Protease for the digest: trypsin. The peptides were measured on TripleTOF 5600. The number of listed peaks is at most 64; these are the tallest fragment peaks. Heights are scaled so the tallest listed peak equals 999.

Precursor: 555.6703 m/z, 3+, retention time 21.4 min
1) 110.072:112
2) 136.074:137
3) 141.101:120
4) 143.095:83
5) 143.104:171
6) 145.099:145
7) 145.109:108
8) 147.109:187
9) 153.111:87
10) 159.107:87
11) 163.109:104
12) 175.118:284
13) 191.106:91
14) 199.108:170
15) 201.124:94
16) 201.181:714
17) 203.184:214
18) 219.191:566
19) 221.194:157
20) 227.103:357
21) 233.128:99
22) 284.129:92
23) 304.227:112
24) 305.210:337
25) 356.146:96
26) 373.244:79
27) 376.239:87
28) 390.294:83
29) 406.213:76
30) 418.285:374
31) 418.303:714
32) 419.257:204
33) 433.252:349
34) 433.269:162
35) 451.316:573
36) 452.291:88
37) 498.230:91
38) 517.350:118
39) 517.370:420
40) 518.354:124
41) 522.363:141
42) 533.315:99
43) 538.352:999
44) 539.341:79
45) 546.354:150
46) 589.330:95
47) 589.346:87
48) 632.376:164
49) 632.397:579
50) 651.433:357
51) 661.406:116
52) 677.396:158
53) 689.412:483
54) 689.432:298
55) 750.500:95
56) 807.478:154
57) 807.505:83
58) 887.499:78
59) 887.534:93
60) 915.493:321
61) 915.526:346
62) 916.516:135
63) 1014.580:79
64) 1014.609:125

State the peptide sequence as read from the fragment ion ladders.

Neutral precursor mass: 1663.989 Da, from m/z 555.6703 at charge 3+.

Beginning at water plus a proton (19.018), read the y ions from the C-terminus:
y1 451.316: +432.298 = K(+304.21)
y2 538.352: +87.036 = S
y3 651.433: +113.081 = L/I
y4 750.500: +99.067 = V
Remainder from the last y ion to MH+: 914.50 = a stretch of undetermined residues

b ions in order from the N-terminus, measured from a proton (1.007):
b1 418.303: +417.296 = L/I with the terminal +304.21
b2 517.370: +99.067 = V
b3 632.397: +115.027 = a mass that would fit D
b4 689.412: +57.015 = G
b6 915.493: +226.081 = a gap (could be E + P, in either order)
b7 1014.580: +99.087 = V
Between the last b ion and the whole peptide (MH+ - H2O): 632.41 = a stretch of undetermined residues

These singly charged ions give only part of the sequence: (itraq8)-LV{115.027}G{226.081}VLSK(itraq8). Any L could be I.

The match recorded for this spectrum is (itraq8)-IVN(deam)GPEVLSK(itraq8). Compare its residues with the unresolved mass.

N(deam) accounts for the 115.027 gap (calc. 115.027).
PE accounts for the 226.081 gap (calc. 226.095).
Calculated mass 1663.997 Da; observed 1663.989 Da.

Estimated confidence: 0.98
Peak annotations:
538.352: y2
418.303: b1
632.397: b3
451.316: y1
689.412: b4
517.370: b2
651.433: y3
305.210: intact tag
915.493: b6
750.500: y4
1014.580: b7